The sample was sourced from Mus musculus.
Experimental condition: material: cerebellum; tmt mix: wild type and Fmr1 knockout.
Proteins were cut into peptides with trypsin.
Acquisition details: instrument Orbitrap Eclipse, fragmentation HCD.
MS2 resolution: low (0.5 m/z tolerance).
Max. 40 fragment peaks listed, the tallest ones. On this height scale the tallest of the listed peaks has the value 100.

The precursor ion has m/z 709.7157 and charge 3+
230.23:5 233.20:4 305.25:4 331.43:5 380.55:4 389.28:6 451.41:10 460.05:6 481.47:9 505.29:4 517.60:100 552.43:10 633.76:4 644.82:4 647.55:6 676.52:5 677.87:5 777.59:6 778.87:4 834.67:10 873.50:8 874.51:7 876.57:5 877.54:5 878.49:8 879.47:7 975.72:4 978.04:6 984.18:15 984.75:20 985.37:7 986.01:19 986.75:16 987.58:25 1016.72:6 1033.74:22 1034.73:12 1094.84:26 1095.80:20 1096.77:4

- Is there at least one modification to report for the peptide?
  Yes. The peptide carries the following: a TMTpro tag on the N-terminus and a TMTpro tag on K13.

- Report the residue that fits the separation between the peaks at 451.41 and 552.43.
  The distance between the peaks is 101.02, which fits the residue mass of threonine (T), 101.05.

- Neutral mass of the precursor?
  2126.125 Da, found by subtracting 1.00728 from the m/z and multiplying the difference by 3.

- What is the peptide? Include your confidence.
  (+304.21)-AERQEDPYGPQTK(+304.21)
Assignment confidence: 0.99

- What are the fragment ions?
  - 517.60: b6^2+
- 1094.84: y7
- 1033.74: b6
- 1095.80: y7 13C
- 1034.73: b6 13C
- 834.67: y5
- 451.41: y1
- 552.43: y2
- 460.05: b5^2+
- 777.59: y4
- 647.55: b8^2+
- 876.57: y12^2+
- 331.43: b3^2+
- 505.29: b2

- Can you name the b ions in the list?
  b2, b3, b5, b6 and b8.

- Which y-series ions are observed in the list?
  y1, y2, y4, y5, y7 and y12.